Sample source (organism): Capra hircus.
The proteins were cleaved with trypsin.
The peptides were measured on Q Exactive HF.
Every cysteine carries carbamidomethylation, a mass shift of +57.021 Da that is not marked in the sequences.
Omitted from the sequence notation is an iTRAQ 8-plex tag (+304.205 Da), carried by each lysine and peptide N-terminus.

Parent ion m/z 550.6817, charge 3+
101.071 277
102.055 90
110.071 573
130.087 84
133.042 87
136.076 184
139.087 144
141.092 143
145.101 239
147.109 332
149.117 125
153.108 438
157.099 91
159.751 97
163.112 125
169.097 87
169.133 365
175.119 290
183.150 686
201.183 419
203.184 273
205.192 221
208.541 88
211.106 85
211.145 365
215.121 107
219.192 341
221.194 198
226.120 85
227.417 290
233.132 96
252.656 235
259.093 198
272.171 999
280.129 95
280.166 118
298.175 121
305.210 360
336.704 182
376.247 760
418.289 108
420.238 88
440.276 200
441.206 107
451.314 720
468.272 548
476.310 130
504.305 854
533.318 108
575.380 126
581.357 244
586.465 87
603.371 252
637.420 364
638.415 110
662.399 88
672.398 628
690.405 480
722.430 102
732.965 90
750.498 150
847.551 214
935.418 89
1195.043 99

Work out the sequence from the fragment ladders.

Charge 3+ and m/z 550.6817 put the neutral mass of the precursor at 1649.023 Da.

y series, C-terminal residue first, counted from water plus a proton (19.018):
y1 451.314: +432.296 = K(+304.21)
y3 637.420: +186.106 = maybe S + V; order not shown
y4 750.498: +113.078 = L/I
y5 847.551: +97.053 = P
Last y ion to MH+: 802.48 = a gap, left open

b-ion ladder, read starting at the N-terminus, from a single proton (1.007):
b1 376.247: +375.240 = A with the terminal +304.21
b2 504.305: +128.058 = Q
b3 603.371: +99.066 = V
b4 690.405: +87.034 = S

Across the two ladders, b 690.405 to the complement of y 847.551: 113.08 = L/I

So far the sequence reads AQVSLPL<gap 186.106>K, with masses in place of the unread parts. Any L could be I.

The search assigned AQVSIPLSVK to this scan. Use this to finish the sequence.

186.106 Da is SV, whose residues add up to 186.100.
Total: 1649.034 Da calculated, 1649.023 Da from the precursor.

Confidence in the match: 99%
Matched peaks: [(451.314, "y1 +K"), (637.420, "y3 +SV"), (750.498, "y4 +L"), (847.551, "y5 +P"), (376.247, "b1 +A"), (504.305, "b2 +Q"), (603.371, "b3 +V"), (690.405, "b4 +S"), (672.398, "b4-H2O"), (476.310, "a2"), (575.380, "a3"), (280.166, "internal-SIP-H2O"), (298.175, "internal-SIP"), (101.071, "imm Q"), (305.210, "intact tag")]